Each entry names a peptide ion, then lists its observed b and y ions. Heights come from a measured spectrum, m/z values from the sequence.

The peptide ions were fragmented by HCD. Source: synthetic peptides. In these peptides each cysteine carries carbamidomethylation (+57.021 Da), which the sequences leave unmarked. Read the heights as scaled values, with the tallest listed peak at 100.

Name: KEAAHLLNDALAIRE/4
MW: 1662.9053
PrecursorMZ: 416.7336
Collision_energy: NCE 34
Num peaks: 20
148.060 2 y1
244.645 3 y4^2+
258.145 1 b2
269.143 6 b5^2+
301.187 2 y5^2+
304.162 10 y2
325.685 11 b6^2+
329.182 1 b3
382.227 10 b7^2+
400.219 4 b4
417.246 100 y3
439.248 18 b8^2+
488.283 93 y4
496.762 71 b9^2+
532.280 16 b10^2+
537.278 12 b5
601.367 25 y5
650.362 7 b6
763.446 2 b7
1063.553 1 b10

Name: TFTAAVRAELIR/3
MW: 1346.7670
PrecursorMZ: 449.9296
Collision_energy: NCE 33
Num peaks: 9
175.119 9 y1
249.123 6 b2
401.287 3 y3
428.772 3 y7^2+
464.290 11 y8^2+
499.809 23 y9^2+
550.333 100 y10^2+
601.367 4 y5
623.867 12 y11^2+

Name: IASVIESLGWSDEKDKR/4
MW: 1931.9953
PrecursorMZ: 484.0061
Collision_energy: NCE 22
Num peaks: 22
175.119 2 y1
185.128 12 b2
272.160 2 b3
303.214 3 y2
355.177 2 y8^3+
371.229 10 b4
374.184 4 y9^3+
411.879 6 y10^3+
439.222 6 y7^2+
440.890 9 y11^3+
484.313 61 b5
521.599 6 y13^3+
532.262 16 y8^2+
554.621 3 y14^3+
560.773 100 y9^2+
583.632 9 y15^3+
613.356 4 b6
617.315 15 y10^2+
660.831 30 y11^2+
700.388 8 b7
725.352 15 y12^2+
781.894 16 y13^2+

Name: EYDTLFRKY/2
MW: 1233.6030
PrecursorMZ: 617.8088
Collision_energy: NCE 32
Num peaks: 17
182.081 14 y1
293.113 9 b2
310.176 9 y2
363.719 4 y5^2+
408.140 4 b3
414.242 15 y6^2+
466.277 19 y3
471.756 16 y7^2+
509.188 5 b4
527.272 13 b8^2+
553.287 16 y8^2+
613.346 80 y4
726.430 50 y5
827.477 57 y6
942.504 100 y7
1053.536 5 b8
1105.568 7 y8

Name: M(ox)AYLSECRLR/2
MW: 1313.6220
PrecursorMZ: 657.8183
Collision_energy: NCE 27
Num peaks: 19
175.119 98 y1
219.080 68 b2
288.203 20 y2
382.143 100 b3
410.708 10 y6^2+
444.304 10 y3
467.250 27 y7^2+
495.227 22 b4
548.782 46 y8^2+
582.259 7 b5
584.301 29 y9^2+
604.335 93 y4
711.302 10 b6
733.377 7 y5
820.409 37 y6
933.493 12 y7
1027.434 10 b8
1096.557 12 y8
1140.518 37 b9

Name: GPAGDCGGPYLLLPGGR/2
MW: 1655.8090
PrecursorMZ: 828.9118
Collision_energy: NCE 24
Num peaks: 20
155.081 6 b2
289.162 4 y3
386.215 100 y4
398.167 11 b5
499.299 36 y5
558.198 4 b6
612.383 15 y6
672.241 4 b8
716.356 6 y14^2+
800.401 5 y16^2+
932.357 4 b10
985.583 13 y9
1042.604 8 y10
1045.441 9 b11
1099.626 16 y11
1158.525 18 b12
1259.656 17 y12
1271.609 44 b13
1431.705 6 y14
1502.742 6 y15

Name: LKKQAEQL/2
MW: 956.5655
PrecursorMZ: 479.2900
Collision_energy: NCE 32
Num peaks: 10
132.102 55 y1
242.186 38 b2
260.160 33 y2
413.743 55 b7^2+
422.748 97 y7^2+
569.377 29 b5
588.299 27 y5
698.420 41 b6
716.394 100 y6
844.489 47 y7

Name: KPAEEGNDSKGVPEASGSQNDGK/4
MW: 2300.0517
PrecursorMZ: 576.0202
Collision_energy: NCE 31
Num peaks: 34
147.113 3 y1
204.134 15 y2
226.155 3 b2
319.161 10 y3
324.651 7 y6^2+
353.162 5 y7^2+
363.674 3 b7^2+
396.678 18 y8^2+
426.235 5 b4
433.204 21 y4
437.218 3 b13^3+
480.232 3 b14^3+
528.751 7 b10^2+
545.244 5 y11^2+
555.277 5 b5
557.262 13 b11^2+
561.263 20 y5
606.796 100 b12^2+
612.299 5 b6
648.295 34 y6
655.323 5 b13^2+
705.316 71 y7
718.989 5 b22^3+
719.844 87 b14^2+
755.363 33 b15^2+
792.348 41 y8
798.879 3 b16^2+
827.389 5 b17^2+
841.369 18 b8
845.387 8 y17^2+
863.385 16 y9
928.401 7 b9
1056.496 3 b10
1212.585 13 b12

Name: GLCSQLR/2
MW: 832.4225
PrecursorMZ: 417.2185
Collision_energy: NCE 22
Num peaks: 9
171.113 21 b2
175.119 6 y1
288.203 5 y2
331.143 10 b3
332.166 63 y5^2+
388.708 4 y6^2+
416.262 8 y3
503.294 47 y4
663.324 100 y5

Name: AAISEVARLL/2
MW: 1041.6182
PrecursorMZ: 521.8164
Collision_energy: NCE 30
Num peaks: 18
132.102 3 y1
143.081 10 b2
245.186 3 y2
256.166 11 b3
343.198 5 b4
394.237 2 y7^2+
399.727 4 b8^2+
401.287 6 y3
450.779 4 y8^2+
472.240 2 b5
472.324 22 y4
571.393 29 y5
700.435 29 y6
787.467 100 y7
798.447 6 b8
900.551 13 y8
911.531 2 b9
971.588 1 y9

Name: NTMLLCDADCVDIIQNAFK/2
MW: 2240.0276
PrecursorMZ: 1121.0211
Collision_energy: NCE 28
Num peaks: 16
216.098 40 b2
294.181 30 y2
347.138 100 b3
460.222 90 b4
479.261 50 y4
573.307 40 b5
607.320 80 y5
720.404 70 y6
891.413 20 y15^2+
948.515 50 y8
1034.428 10 b9
1207.614 40 y10
1322.641 30 y11
1393.678 20 y12
1508.705 40 y13
1668.736 30 y14

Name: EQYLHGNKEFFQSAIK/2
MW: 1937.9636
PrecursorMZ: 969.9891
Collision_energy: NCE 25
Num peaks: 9
671.315 2 b5
703.365 2 y12^2+
759.907 1 y13^2+
840.394 2 b14^2+
841.438 2 y14^2+
896.936 4 b15^2+
970.474 100 b8
1268.663 3 y11
1405.722 2 y12

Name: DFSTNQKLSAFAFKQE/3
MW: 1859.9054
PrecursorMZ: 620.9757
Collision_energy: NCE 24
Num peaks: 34
148.060 11 y1
263.103 31 b2
276.119 8 y2
311.663 3 y5^2+
350.135 7 b3
385.198 19 y6^2+
404.214 14 y3
411.193 3 b7^2+
420.716 4 y7^2+
464.232 2 y8^2+
467.735 5 b8^2+
511.251 8 b9^2+
546.770 11 b10^2+
551.282 38 y4
584.822 4 y10^2+
622.320 46 y5
648.851 3 y11^2+
655.822 5 b12^2+
693.284 5 b6
705.872 13 y12^2+
729.357 1 b13^2+
756.396 24 y13^2+
769.388 31 y6
793.404 2 b14^2+
799.912 100 y14^2+
821.379 7 b7
840.425 11 y7
857.433 4 b15^2+
927.457 13 y8
934.463 6 b8
1021.495 6 b9
1040.541 2 y9
1092.532 12 b10
1239.600 1 b11

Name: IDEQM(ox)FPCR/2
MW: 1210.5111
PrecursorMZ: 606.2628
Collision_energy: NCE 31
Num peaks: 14
175.119 14 y1
229.118 28 b2
335.150 8 y2
358.161 8 b3
363.657 1 y5^2+
427.686 4 y6^2+
432.202 100 y3
486.219 5 b4
579.271 53 y4
633.255 4 b5
726.306 36 y5
854.365 18 y6
983.407 21 y7
1098.434 35 y8